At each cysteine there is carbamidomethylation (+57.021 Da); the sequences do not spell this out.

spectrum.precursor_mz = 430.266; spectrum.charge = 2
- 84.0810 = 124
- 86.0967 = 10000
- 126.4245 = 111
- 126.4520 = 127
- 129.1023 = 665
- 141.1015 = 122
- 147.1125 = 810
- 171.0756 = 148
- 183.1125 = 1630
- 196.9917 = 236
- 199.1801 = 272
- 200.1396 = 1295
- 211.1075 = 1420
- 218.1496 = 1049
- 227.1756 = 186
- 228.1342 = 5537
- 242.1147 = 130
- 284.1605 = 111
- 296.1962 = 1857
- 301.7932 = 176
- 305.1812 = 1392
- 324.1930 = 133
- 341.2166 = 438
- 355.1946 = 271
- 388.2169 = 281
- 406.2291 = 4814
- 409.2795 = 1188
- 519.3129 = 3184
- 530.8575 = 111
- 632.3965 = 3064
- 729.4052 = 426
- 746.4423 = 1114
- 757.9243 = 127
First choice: LNIITSAK (very strong, 99%)
Chemical formula: C38H70N10O12
Theoretical neutral mass: 858.5175 Da
Backbone bonds with an ion: 7 of 7
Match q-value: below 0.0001
From protein: Uncharacterized protein (SMACR_07351, A0A8S8ZNR5)
Position in protein: 295-302
Neutral mass: 858.517 Da
Stretches of unproven order: none
Fragment matches: K-NH3 immonium 84.0810 | L/I immonium 86.0967 | y1-H2O+ 129.1023 | y1+ 147.1125 | int II-CO 199.1801 | a2+ 200.1396 | b2-NH3+ 211.1075 | y2+ 218.1496 | int II 227.1756 | b2+ 228.1342 | y3+ 305.1812 | b3-NH3+ 324.1930 | b3+ 341.2166 | y4-H2O+ 388.2169 | y4+ 406.2291 | y5+ 519.3129 | y6+ 632.3965 | y7+ 746.4423

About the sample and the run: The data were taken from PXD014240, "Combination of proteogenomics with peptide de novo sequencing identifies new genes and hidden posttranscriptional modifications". The sample under study is from Sordaria macrospora. Enzyme: trypsin.